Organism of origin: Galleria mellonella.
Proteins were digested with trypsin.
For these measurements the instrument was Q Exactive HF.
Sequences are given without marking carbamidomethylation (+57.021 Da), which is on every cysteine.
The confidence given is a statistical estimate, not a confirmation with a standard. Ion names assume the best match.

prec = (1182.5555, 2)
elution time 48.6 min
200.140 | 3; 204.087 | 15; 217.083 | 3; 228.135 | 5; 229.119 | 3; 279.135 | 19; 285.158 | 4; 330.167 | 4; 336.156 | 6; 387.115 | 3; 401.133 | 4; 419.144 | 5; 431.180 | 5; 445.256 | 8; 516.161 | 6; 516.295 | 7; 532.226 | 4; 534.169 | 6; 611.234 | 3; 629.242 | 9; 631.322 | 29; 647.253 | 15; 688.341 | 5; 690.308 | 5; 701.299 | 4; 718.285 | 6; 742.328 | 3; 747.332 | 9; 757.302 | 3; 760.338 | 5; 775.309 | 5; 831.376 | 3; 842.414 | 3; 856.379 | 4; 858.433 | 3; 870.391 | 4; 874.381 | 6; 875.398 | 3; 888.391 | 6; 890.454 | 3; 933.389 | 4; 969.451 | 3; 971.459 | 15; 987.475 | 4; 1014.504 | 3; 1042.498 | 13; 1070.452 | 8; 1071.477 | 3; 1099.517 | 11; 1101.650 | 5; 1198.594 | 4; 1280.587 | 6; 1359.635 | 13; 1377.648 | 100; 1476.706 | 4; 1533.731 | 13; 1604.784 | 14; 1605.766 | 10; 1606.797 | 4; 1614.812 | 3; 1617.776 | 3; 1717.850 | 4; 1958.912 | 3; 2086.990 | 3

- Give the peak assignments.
  279.135,y2+
336.156,y3+
690.308,y7+
747.332,y8+
933.389,y10+
1070.452,y11+
1280.587,y13+
1377.648,y14+
1476.706,y15+
1533.731,y16+
1604.784,y17+
1717.850,y18+
229.119,b2+
431.180,b4+
647.253,b6+
760.338,b7+
831.376,b8+
888.391,b9+
987.475,b10+
1617.776,b16+
1359.635,y14-H2O+
629.242,b6-H2O+
742.328,b7-H2O+
870.391,b9-H2O+
969.451,b10-H2O+
217.083,internal SE
228.135,internal AGV
330.167,internal SEI
419.144,internal SDSE
445.256,internal PPLH
516.295,internal PPLHA
631.322,internal PPLHAD

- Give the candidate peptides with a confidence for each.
  LDSDSEIAGVPPLHADGPGEAGPY (prob. 0.99)

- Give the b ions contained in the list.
  b2, b4, b6, b7, b8, b9, b10 and b16.